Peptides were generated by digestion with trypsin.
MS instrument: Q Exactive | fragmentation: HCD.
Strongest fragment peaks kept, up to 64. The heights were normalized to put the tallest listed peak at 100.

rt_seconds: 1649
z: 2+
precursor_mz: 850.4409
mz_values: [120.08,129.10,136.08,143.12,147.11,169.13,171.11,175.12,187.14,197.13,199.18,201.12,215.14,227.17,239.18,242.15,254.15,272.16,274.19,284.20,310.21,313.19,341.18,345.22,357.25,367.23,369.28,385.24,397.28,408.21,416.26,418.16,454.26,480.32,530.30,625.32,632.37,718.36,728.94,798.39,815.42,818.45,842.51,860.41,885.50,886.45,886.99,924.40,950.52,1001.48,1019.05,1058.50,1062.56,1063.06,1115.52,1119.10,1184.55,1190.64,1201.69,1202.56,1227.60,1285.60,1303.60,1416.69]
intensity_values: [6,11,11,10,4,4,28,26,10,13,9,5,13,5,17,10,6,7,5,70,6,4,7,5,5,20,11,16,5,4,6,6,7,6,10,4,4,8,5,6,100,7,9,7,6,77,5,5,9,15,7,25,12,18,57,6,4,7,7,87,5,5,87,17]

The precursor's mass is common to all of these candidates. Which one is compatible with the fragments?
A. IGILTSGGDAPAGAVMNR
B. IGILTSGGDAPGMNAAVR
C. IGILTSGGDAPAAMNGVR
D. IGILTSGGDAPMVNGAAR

Candidate B: IGILTSGGDAPGMNAAVR. Matched ions (b and y): 13 for A, 17 for B, 14 for C and 13 for D.

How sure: almost certain, 99%
Marked peaks: 175.12 y1 | 274.19 y2 | 345.22 y3 | 416.26 y4 | 530.30 y5 | 718.36 y7 | 815.42 y8 | 886.45 y9 | 1001.48 y10 | 1058.50 y11 | 1115.52 y12 | 1202.56 y13 | 1303.60 y14 | 1416.69 y15 | 171.11 b2 | 284.20 b3 | 397.28 b4 | 798.39 y8-NH3 | 1184.55 y13-H2O | 1285.60 y14-H2O | 480.32 b5-H2O | 143.12 a2 | 369.28 a4 | 187.14 int LT-CO | 197.13 int LT-H2O | 199.18 int IL-CO | 215.14 int LT | 227.17 int IL | 242.15 int AAV | 385.24 int GILT